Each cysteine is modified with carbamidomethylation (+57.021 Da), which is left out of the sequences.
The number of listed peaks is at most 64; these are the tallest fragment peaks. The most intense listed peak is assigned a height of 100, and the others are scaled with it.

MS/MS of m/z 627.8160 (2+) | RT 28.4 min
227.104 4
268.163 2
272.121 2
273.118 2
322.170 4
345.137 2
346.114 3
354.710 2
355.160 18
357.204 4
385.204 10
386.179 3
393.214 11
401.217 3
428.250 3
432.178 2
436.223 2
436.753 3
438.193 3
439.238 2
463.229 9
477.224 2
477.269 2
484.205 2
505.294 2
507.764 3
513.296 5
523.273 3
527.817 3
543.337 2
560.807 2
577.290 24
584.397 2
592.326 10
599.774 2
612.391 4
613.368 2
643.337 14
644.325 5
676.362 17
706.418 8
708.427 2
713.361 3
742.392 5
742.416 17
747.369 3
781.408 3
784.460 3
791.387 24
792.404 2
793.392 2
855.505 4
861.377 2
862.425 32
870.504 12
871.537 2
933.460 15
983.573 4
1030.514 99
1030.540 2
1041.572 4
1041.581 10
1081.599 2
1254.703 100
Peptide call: [Gln->pyro-Glu]-QIPAADVSTQGGK
Confidence: very high
Modified residues: cyclisation to pyroglutamate on the N-terminus
Precursor error: -6.2 ppm
Cleavages seen: 6 of 12
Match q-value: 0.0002
From protein: D-3-phosphoglycerate dehydrogenase (CCNA_03322, A0A0H3CCT7)
Position in protein: 117-129
Protein's organism: Caulobacter vibrioides
Peak labels:
227.104 4 ?
268.163 2 ?
272.121 2 ?
273.118 2 ?
322.170 4 ?
345.137 2 ?
346.114 3 ?
354.710 2 ?
355.160 18 internal PAAD
357.204 4 ?
385.204 10 ?
386.179 3 ?
393.214 11 b4
401.217 3 ?
428.250 3 ?
432.178 2 ?
436.223 2 ?
436.753 3 ?
438.193 3 ?
439.238 2 ?
463.229 9 ?
477.224 2 ?
477.269 2 ?
484.205 2 ?
505.294 2 ?
507.764 3 ?
513.296 5 ?
523.273 3 ?
527.817 3 ?
543.337 2 ?
560.807 2 ?
577.290 24 y6
584.397 2 ?
592.326 10 ?
599.774 2 ?
612.391 4 ?
613.368 2 ?
643.337 14 ?
644.325 5 ?
676.362 17 y7
706.418 8 ?
708.427 2 ?
713.361 3 ?
742.392 5 ?
742.416 17 ?
747.369 3 b8-H2O
781.408 3 ?
784.460 3 ?
791.387 24 y8
792.404 2 ?
793.392 2 ?
855.505 4 ?
861.377 2 ?
862.425 32 y9
870.504 12 ?
871.537 2 ?
933.460 15 y10
983.573 4 ?
1030.514 99 y11
1030.540 2 ?
1041.572 4 ?
1041.581 10 ?
1081.599 2 ?
1254.703 100 ?

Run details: Taxonomy: Caulobacter vibrioides NA1000. Recorded for this sample: strain: NA1000; medium: PYE. Digestion: trypsin. Mass spectrometer: timsTOF Pro.